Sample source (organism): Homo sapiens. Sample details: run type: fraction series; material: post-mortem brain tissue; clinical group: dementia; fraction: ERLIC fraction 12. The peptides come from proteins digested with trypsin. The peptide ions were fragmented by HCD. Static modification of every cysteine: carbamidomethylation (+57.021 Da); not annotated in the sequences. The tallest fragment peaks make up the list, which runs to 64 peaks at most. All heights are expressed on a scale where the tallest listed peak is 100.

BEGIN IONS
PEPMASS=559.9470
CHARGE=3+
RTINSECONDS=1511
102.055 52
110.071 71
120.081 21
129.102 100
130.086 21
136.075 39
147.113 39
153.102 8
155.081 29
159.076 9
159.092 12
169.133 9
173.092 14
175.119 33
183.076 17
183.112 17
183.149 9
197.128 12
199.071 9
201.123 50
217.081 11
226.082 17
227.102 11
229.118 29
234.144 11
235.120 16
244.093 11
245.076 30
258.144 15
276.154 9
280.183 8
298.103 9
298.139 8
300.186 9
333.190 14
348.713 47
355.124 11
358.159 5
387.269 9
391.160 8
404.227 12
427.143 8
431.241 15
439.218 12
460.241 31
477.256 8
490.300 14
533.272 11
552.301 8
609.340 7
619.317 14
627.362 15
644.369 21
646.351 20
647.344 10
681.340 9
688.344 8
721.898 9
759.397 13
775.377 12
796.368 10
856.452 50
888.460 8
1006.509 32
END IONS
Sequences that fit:
1. EADEVKPLDELYEK (99%)
PTMs: none
Chemical formula: C74H116N16O28
Precursor error: +2.8 ppm
Backbone bonds with an ion: 7 of 13
Source protein: Sodium channel protein type 8 subunit alpha (SCN8A, Q9UQD0)
Position in protein: 1027-1040
Residues whose order the peaks leave open: E1-K6, P7-L8
Assigned peaks: 147.11 [y1] | 276.15 [y2] | 439.22 [y3] | 552.30 [y4] | 681.34 [y5] | 796.37 [y6] | 1006.51 [y8] | 129.10 [y1-H2O] | 130.09 [y1-NH3] | 258.14 [y2-H2O] | 183.08 [b2-H2O] | 298.10 [b3-H2O] | 427.14 [b4-H2O] | 102.06 [a1] | 173.09 [a2] | 358.16 [internal LDE] | 136.08 [Y immonium]